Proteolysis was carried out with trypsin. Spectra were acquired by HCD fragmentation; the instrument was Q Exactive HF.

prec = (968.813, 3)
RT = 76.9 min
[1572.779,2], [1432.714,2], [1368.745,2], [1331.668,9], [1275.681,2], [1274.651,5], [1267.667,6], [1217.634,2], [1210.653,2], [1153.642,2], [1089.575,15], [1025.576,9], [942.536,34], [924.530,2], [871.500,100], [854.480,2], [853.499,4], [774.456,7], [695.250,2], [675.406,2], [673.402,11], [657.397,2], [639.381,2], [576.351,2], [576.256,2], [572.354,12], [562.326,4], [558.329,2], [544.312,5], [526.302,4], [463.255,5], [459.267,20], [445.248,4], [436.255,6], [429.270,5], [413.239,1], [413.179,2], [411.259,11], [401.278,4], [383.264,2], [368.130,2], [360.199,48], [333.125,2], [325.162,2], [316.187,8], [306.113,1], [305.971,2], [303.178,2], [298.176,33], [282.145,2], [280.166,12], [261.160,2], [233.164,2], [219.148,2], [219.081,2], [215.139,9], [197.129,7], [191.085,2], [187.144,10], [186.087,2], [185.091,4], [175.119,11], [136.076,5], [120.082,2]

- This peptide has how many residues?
  27 amino acid residues.

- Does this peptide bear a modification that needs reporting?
  Yes, it carries oxidation on M13 and oxidation on M18.

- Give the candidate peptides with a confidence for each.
  ITTIFVNNTTYGM[Oxidation]TGGQM[Oxidation]APTTLVGQR, very high

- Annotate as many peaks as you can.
  175.119	y1
303.178	y2
360.199	y3
459.267	y4
572.354	y5
673.402	y6
774.456	y7
871.500	y8
436.255	y8++
942.536	y9
1089.575	y10
1217.634	y11
1274.651	y12
1331.668	y13
1432.714	y14
215.139	b2
316.187	b3
429.270	b4
675.406	b6
853.499	y8-H2O
854.480	y8-NH3
924.530	y9-H2O
463.255	y9-NH3++
1025.576	y10-CH4SO
1210.653	y12-CH4SO
1267.667	y13-CH4SO
1572.779	y16-CH4SO
197.129	b2-H2O
298.176	b3-H2O
411.259	b4-H2O
558.329	b5-H2O
657.397	b6-H2O
187.144	a2
401.278	a4
186.087	int. GQ
191.085	int. M[Oxidation]A-CO
219.081	int. M[Oxidation]A
233.164	int. IF-CO
261.160	int. IF
306.113	int. GM[Oxidation]T
333.125	int. GQM[Oxidation]
368.130	int. YGM[Oxidation]
413.239	int. PTTL
120.082	imm. F
136.076	imm. Y

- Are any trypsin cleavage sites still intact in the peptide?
  Missed sites: 0.